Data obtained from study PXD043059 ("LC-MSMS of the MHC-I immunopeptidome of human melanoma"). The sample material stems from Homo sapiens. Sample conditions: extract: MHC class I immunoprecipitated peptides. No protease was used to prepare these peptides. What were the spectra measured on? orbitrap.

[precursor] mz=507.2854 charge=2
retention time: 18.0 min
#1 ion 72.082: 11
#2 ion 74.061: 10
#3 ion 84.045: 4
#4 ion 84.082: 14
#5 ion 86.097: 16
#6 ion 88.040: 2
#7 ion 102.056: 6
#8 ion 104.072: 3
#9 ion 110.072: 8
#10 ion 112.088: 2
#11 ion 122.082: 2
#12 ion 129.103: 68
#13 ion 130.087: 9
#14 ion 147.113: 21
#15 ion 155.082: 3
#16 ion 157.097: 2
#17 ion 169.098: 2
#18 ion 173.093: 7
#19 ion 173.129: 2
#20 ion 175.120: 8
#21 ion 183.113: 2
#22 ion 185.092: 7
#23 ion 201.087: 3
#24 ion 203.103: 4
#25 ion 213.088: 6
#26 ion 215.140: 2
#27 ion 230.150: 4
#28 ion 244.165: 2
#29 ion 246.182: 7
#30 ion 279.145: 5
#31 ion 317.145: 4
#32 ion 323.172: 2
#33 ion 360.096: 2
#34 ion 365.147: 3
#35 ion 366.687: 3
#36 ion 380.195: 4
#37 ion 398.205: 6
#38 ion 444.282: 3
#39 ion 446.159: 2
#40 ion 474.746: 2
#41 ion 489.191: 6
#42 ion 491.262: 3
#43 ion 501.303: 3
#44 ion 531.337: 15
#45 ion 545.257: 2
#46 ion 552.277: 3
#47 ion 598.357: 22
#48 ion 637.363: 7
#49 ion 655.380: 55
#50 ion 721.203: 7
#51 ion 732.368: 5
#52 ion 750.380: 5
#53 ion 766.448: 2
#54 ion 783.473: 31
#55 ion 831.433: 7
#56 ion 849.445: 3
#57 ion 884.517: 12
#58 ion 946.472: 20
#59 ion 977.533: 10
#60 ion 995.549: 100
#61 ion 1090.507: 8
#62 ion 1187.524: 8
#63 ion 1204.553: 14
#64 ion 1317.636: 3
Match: ETKGPGPTVK
Posterior probability: 0.99
Mods: none | Elemental formula: C44H76N12O15 | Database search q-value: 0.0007 | Observed mass: 1012.556 Da | Residues the ladder does not order: P7-T8
Annotation: 72.08: immonium V; 74.06: immonium T; 84.05: immonium E-H2O; 84.08: immonium K-NH3; 102.06: a1; 129.10: y1-H2O; 130.09: y1-NH3; 147.11: y1; 203.10: a2; 213.09: b2-H2O; 246.18: y2; 398.21: b4-H2O; 444.28: y4; 501.30: y5; 552.28: b6-H2O; 598.36: y6; 637.36: y7-H2O; 655.38: y7; 750.38: b8-H2O; 766.45: y8-NH3; 783.47: y8; 849.45: b9-H2O; 884.52: y9